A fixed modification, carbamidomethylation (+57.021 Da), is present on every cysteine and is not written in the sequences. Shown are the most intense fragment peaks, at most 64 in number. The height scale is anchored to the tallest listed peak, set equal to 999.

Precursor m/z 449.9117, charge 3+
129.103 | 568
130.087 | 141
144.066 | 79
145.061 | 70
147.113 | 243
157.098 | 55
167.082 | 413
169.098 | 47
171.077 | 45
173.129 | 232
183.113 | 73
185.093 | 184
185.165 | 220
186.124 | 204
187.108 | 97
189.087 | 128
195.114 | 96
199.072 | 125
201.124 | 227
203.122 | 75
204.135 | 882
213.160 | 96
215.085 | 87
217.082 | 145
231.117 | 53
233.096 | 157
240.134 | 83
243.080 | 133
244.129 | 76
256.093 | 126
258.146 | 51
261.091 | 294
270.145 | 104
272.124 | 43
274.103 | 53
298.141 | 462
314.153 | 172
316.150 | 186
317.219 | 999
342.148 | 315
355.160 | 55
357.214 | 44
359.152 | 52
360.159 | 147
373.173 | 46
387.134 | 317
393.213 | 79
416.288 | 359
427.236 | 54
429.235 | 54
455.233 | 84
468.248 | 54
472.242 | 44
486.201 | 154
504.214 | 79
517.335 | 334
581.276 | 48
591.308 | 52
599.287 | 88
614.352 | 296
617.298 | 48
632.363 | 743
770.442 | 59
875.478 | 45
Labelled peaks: 147.113 y1, 204.135 y2, 317.219 y3, 416.288 y4, 517.335 y5, 632.363 y6, 875.478 y9, 261.091 b2, 360.159 b3, 617.298 b6, 129.103 y1-H2O, 130.087 y1-NH3, 186.124 y2-H2O, 187.108 y2-NH3, 614.352 y6-H2O, 357.214 y7-H2O^2, 770.442 y8-H2O, 243.080 b2-H2O, 342.148 b3-H2O, 455.233 b4-H2O, 599.287 b6-H2O, 233.096 a2, 145.061 int(SG), 157.098 int(GV), 173.129 int(LS-CO), 183.113 int(LS-H2O), 185.165 int(VL-CO), 189.087 int(DT-CO), 199.072 int(DT-H2O), 201.124 int(LS), 203.122 int(MV-CO), 213.160 int(VL), 217.082 int(DT), 231.117 int(MV), 240.134 int(LSG-H2O), 244.129 int(SGV), 258.146 int(LSG), 272.124 int(GVD), 298.141 int(VDT-H2O), 316.150 int(VDT), 373.173 int(GVDT), 429.235 int(DTVL)
Sequence: Q[Deamidated]MVLSGVDTVLGK 99%
Theoretical neutral mass: 1346.7116 Da | Explained intensity: 79% | Bond coverage: 10 of 12 | Measured neutral mass: 1346.713 Da | Order not shown by the fragments: Q1-M2, S5-G6

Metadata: The sample derives from Homo sapiens. Note that fragmentation was by HCD.